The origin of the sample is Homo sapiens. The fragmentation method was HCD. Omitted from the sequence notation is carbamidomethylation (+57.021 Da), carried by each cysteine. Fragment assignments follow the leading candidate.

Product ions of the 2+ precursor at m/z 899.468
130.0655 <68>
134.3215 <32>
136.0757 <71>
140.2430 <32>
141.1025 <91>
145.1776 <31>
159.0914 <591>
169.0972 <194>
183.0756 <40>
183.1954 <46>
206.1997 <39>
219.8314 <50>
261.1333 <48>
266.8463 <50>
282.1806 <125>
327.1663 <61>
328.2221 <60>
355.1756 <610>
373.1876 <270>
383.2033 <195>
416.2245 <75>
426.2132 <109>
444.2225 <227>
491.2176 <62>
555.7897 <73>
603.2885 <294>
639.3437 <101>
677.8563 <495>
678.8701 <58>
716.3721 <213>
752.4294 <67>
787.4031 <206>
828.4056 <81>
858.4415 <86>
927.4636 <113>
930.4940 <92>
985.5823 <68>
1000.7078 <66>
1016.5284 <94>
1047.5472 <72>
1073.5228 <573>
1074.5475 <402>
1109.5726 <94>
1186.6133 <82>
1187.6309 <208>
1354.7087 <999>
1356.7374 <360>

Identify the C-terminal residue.
Glutamine, i.e. Q.

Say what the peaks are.
136.08 imm. Y, 159.09 imm. W, 169.10 b2-H2O, 282.18 PAL internal, 355.18 b3-H2O, 373.19 b3, 383.20 y3, 426.21 b4-H2O, 444.22 b4, 603.29 y5, 677.86 y14 2+, 716.37 y6, 787.40 y7, 858.44 y8, 1016.53 y10, 1073.52 y11, 1186.61 y12, 1354.71 y14

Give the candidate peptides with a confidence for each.
VSWAPALGSAAALGYHVQ (confidence 99%)

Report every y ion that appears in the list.
y3, y5, y6, y7, y8, y10, y11, y12 and y14.

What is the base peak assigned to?
At m/z 1354.7087: y14, corresponding to the last 14 residues (PALGSAAALGYHVQ), charge 1+.

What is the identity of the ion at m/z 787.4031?
Ion: y7. m/z: 787.4031. Corresponds to the last 7 residues (ALGYHVQ), charge 1+.